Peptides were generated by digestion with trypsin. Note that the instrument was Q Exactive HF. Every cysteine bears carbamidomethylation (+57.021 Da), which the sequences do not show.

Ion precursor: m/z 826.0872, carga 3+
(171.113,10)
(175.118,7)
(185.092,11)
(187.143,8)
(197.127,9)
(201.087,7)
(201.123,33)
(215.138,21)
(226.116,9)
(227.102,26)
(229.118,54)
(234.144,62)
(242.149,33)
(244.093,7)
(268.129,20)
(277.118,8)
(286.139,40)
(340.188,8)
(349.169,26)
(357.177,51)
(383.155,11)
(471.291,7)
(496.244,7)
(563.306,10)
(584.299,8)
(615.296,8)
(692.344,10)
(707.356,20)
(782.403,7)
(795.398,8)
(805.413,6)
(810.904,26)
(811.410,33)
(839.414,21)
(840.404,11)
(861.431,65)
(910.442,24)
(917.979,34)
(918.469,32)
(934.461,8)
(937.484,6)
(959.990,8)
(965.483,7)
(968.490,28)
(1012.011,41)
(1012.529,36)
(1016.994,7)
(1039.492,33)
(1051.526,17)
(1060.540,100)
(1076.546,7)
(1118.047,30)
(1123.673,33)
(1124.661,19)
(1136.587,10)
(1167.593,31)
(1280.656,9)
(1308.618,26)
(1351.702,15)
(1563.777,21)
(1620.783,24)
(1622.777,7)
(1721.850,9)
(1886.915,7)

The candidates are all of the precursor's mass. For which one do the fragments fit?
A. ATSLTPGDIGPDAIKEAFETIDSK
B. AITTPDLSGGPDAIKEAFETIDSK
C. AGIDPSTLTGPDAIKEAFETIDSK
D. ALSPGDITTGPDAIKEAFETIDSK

C fits best.

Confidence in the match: very high
Fragment ions:
m/z 1060.540: y20^2
m/z 861.431: y16^2
m/z 234.144: y2
m/z 229.118: int(ID)
m/z 357.177: b4
m/z 1012.011: y19^2
m/z 286.139: int(GID)
m/z 917.979: y17^2
m/z 201.123: int(ID-CO)
m/z 811.410: y15^2 13C
m/z 242.149: b3
m/z 1039.492: y9
m/z 1167.593: y10
m/z 1118.047: y21^2
m/z 968.490: y18^2
m/z 349.169: y3
m/z 810.904: y15^2
m/z 1620.783: y15
m/z 910.442: y8
m/z 839.414: y7
m/z 1563.777: y14
m/z 215.138: int(TL)
m/z 1051.526: y20-H2O^2
m/z 1351.702: y12
m/z 185.092: int(PS)
m/z 692.344: y6
m/z 171.113: int(GI)
m/z 563.306: y5
m/z 197.127: int(TL-H2O)
m/z 1280.656: y11
m/z 1721.850: y16
m/z 187.143: int(TL-CO)
m/z 959.990: y18-NH3^2
m/z 584.299: y10^2
m/z 277.118: int(FE)
m/z 201.087: int(EA)
m/z 782.403: y14^2